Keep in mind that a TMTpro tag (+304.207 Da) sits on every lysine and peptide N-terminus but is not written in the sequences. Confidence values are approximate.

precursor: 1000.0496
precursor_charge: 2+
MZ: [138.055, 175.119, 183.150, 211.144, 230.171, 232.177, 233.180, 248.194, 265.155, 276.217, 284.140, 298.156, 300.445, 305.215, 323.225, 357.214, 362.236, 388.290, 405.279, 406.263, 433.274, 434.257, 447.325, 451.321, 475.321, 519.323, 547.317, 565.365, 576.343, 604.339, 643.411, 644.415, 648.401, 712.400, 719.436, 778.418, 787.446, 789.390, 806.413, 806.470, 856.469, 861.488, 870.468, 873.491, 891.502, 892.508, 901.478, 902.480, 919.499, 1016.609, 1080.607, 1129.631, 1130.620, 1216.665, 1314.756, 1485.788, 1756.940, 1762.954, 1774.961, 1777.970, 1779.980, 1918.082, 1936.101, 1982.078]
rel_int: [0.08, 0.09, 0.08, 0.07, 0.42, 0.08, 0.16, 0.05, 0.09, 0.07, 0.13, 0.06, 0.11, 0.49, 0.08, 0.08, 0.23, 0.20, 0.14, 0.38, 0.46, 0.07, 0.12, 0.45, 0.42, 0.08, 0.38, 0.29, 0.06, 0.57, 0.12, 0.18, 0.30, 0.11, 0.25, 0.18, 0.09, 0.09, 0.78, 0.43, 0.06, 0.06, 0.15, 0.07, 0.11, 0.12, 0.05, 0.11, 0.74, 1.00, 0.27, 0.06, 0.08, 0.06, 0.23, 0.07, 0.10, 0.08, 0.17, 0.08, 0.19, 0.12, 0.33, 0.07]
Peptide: QNGW(ox)LPISAM(ox)NK
Match confidence: high
Close rivals: none
Modified residues: oxidation on W4 and oxidation on M10
Calculated mass: 1998.0854 Da
Precursor mass error: -0.4 ppm
From protein: NADH dehydrogenase [ubiquinone] flavoprotein 2, mitochondrial (NDUFV2, P19404)
Fragment assignments: 451.32 is y1+; 565.37 is y2+; 712.40 is y3+; 870.47 is y5+; 1080.61 is y7+; 433.27 is b1+; 547.32 is b2+; 604.34 is b3+; 806.41 is b4+; 919.50 is b5+; 1129.63 is b7+; 1216.67 is b8+; 648.40 is y3-CH4SO+; 719.44 is y4-CH4SO+; 806.47 is y5-CH4SO+; 1016.61 is y7-CH4SO+; 789.39 is b4-NH3+; 405.28 is a1+; 519.32 is a2+; 576.34 is a3+; 778.42 is a4+; 891.50 is a5+; 305.22 is tag ion; 892.51 is a5+ 13C

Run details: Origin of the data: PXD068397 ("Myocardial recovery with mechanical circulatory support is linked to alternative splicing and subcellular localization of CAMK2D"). Taxon: Homo sapiens. The peptides result from digestion with trypsin. Source instrument: Q Exactive HF-X. Fragments with a clear isotope pattern were recalculated as singly charged ions.